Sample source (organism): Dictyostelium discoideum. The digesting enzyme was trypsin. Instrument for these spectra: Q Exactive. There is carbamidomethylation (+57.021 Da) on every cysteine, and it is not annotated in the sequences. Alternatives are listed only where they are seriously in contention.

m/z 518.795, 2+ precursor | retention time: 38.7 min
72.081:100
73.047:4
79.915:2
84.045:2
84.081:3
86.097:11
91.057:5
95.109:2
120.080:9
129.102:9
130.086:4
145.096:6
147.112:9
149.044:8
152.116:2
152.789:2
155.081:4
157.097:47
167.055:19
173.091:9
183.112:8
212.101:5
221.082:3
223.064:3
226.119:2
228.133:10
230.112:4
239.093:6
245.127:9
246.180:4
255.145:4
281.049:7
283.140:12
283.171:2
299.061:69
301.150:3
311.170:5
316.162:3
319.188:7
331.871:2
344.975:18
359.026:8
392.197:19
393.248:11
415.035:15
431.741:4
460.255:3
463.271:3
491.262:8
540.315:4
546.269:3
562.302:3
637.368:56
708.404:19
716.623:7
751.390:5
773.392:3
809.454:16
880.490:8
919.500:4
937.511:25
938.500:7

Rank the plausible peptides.
1. VGATAPFFVK (high, 99%)

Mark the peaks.
m/z 147.112: y1
m/z 246.180: y2
m/z 393.248: y3
m/z 540.315: y4
m/z 637.368: y5
m/z 319.188: y5^2+
m/z 708.404: y6
m/z 809.454: y7
m/z 880.490: y8
m/z 937.511: y9
m/z 157.097: b2
m/z 228.133: b3
m/z 130.086: y1-NH3
m/z 431.741: y8-H2O^2+
m/z 919.500: y9-H2O
m/z 460.255: y9-H2O^2+
m/z 311.170: b4-H2O
m/z 773.392: b8-H2O
m/z 129.102: a2
m/z 145.096: int. AT-CO
m/z 155.081: int. AT-H2O
m/z 173.091: int. AT
m/z 212.101: int. GAT-H2O
m/z 230.112: int. GAT
m/z 245.127: int. PF
m/z 301.150: int. GATA
m/z 316.162: int. APF
m/z 392.197: int. PFF
m/z 491.262: int. PFFV
m/z 72.081: immonium V
m/z 84.081: immonium K-NH3
m/z 120.080: immonium F

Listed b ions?
b2 and b3.